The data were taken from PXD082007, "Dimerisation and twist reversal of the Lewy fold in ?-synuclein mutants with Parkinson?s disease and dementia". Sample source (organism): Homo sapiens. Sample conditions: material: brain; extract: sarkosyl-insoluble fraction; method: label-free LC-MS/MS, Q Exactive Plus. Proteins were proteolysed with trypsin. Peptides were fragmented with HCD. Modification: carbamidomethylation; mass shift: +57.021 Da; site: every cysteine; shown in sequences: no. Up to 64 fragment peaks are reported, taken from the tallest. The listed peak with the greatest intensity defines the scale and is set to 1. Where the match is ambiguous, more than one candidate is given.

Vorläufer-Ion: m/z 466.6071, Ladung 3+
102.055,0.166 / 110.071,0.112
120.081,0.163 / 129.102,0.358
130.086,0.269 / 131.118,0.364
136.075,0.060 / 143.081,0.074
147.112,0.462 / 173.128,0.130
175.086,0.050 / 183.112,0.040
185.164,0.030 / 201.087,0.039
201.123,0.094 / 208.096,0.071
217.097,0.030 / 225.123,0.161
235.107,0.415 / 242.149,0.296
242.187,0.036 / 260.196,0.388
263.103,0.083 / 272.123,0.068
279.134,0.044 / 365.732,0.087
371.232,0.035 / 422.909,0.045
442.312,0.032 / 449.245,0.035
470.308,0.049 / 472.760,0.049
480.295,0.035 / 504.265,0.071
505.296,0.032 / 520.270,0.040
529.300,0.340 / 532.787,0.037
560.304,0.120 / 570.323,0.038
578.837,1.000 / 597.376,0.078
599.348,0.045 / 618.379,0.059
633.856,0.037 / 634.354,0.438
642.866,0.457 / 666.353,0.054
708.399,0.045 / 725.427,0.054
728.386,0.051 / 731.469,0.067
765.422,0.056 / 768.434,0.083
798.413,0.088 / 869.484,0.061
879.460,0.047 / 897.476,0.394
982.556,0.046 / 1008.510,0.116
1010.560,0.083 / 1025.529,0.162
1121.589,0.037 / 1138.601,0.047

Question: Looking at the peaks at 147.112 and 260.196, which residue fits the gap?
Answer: A residue mass of 113.084, that of leucine or isoleucine (L/I), matches the observed gap of 113.084.

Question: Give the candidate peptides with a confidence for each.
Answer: LQVLRLDGNEIK
Estimated probability: 98%
Runners-up: nothing close

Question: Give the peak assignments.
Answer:
ion	m/z
y1	147.11
y2	260.20
y5	560.30
y8++	472.76
y9++	529.30
y10++	578.84
y11++	642.87
b2	242.15
b9++	505.30
y1-H2O	129.10
y1-NH3	130.09
y2-H2O	242.19
y3-H2O	371.23
y10-NH3++	570.32
y11-H2O++	633.86
y11-NH3++	634.35
b2-NH3	225.12
b10-NH3	1121.59
imm(E)	102.06

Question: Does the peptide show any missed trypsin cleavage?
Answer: 1, after R5.

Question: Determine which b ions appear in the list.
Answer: b2 and b9.

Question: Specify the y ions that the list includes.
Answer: y1, y2, y5, y8, y9, y10 and y11.

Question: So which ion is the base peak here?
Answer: The ion y10++ gives the peak at m/z 578.837; it corresponds to the last 10 residues (VLRLDGNEIK), charge 2+.